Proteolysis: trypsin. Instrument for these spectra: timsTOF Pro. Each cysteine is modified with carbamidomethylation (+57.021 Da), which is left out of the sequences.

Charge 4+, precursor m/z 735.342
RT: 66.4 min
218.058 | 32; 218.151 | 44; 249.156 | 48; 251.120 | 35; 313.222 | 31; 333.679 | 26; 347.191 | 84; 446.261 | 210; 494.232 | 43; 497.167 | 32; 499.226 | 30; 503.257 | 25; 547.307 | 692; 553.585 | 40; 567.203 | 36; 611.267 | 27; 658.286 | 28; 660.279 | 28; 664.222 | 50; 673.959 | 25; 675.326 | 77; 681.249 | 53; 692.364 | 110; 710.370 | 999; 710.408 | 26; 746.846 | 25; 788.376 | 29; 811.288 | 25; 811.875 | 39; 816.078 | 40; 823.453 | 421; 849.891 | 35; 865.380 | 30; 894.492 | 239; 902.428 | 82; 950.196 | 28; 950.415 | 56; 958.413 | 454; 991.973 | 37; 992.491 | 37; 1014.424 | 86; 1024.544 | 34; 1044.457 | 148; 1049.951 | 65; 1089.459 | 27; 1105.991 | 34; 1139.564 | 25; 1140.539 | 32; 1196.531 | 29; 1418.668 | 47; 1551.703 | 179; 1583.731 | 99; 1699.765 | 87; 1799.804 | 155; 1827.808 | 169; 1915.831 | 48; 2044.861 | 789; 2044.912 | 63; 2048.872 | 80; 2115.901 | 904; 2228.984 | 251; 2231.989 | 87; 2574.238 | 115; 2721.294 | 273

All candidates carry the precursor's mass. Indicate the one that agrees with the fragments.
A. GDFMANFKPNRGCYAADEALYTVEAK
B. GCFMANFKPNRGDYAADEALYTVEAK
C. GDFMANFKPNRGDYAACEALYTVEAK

Choose B, GCFMANFKPNRGDYAADEALYTVEAK. Totals of matched b and y ions: 16 for A, 22 for B and 13 for C.

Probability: 0.99
Explained peaks:
218.058 b2
218.151 y2
347.191 y3
446.261 y4
499.226 b13+++
547.307 y5
553.585 b14+++
567.203 b5
664.222 b6-NH3
681.249 b6
692.364 y6-H2O
710.370 y6
811.288 b7-NH3
823.453 y7
865.380 b15++
894.492 y8
958.413 b17++
991.973 y18++
1014.424 b18-NH3++
1049.951 b19-NH3++
1105.991 b20-H2O++
1196.531 b21++
1915.831 b17
2044.861 b18
2115.901 b19
2228.984 b20
2574.238 y23
2721.294 y24